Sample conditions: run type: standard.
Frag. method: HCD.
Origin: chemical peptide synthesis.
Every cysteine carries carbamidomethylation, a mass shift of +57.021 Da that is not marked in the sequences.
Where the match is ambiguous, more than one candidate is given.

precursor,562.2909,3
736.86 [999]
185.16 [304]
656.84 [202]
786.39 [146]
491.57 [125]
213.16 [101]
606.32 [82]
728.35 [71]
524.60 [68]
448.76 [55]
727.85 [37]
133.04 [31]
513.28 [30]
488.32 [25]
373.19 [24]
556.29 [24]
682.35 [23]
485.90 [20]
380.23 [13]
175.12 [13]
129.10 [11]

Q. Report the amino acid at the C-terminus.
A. That is arginine (R).

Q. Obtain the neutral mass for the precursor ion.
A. 1683.851 Da, from (m/z − 1.00728) × 3.

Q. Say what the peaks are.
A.
m/z 175.12: y1+
m/z 488.32: y4+
m/z 380.23: y6++
m/z 448.76: y7++
m/z 513.28: y8++
m/z 606.32: y9++
m/z 656.84: y10++
m/z 736.86: y11++
m/z 491.57: y11+++
m/z 786.39: y12++
m/z 524.60: y12+++
m/z 213.16: b2+
m/z 373.19: b3+
m/z 727.85: y11-H2O++
m/z 728.35: y11-NH3++
m/z 185.16: a2+
m/z 556.29: p-H2O+++
m/z 133.04: imm(C(cam))

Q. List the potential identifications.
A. LVCTWEHRDLISR (0.99)